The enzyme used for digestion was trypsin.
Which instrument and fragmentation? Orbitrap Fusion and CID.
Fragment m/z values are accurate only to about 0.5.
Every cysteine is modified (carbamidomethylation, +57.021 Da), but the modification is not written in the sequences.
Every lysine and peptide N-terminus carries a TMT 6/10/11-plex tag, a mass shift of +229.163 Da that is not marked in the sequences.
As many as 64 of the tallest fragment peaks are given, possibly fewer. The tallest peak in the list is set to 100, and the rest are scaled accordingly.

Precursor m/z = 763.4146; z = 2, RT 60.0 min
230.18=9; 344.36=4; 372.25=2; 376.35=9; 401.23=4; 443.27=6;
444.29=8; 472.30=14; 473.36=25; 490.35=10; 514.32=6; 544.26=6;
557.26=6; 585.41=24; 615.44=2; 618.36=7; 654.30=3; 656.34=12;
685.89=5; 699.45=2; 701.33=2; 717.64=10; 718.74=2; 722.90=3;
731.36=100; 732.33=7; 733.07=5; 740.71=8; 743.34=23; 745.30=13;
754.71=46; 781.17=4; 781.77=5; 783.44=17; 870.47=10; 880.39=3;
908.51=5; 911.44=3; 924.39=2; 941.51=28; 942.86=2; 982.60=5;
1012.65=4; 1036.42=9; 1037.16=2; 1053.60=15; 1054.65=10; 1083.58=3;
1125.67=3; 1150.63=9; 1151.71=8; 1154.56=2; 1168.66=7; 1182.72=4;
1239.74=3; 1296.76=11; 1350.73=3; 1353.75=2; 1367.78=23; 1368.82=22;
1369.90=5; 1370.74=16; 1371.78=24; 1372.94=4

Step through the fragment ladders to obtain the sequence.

The neutral mass of the precursor (m/z 763.4146, 2+) is 1524.815 Da.

y ladder (C-terminus first), start = water + proton (19.018):
y1 376.35: +357.33 = K(+229.16)
y2 490.35: +114.00 = N
y3 618.36: +128.01 = Q
y5 941.51: +323.15 = perhaps C(+57.02) + Y, or H + W (order unknown)
y7 1125.67: +184.16 = perhaps A + L/I, or P + S (order unknown)
y8 1182.72: +57.05 = G
y9 1239.74: +57.02 = G
Step from the last y ion to MH+: 286.08 = G with the terminal +229.16

Reading the b ions from the N-terminus, with a proton (1.007) as the start:
b(n) 344.36: +343.35 = a gap consistent with N, or G + G, after taking off the terminal +229.16
b(n) 401.23: +56.87 = G
b(n) 472.30: +71.07 = A
b(n) 585.41: +113.11 = L/I
b(n) 745.30: +159.89 = C(+57.02)
b(n) 908.51: +163.21 = Y
b(n) 1036.42: +127.91 = Q
b(n) 1150.63: +114.21 = N
Between the last b ion and the whole peptide (MH+ - H2O): 357.18 = K(+229.16)

The match is GGGAICYQNK (calculated mass 1524.812 Da). Note that the steps do not separate L from I.

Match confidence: 0.99
Fragment ions:
prec-H2O++: 754.71
y5: 941.51
y2-NH3: 473.36
b5: 585.41
b4: 472.30
b6: 745.30
y2: 490.35
y1: 376.35
b9: 1150.63
b8: 1036.42
b9 isotope: 1151.71
a4: 444.29
y3: 618.36
b7: 908.51
b3: 401.23
y8: 1182.72
b2: 344.36
y9: 1239.74
y7: 1125.67
y5-NH3: 924.39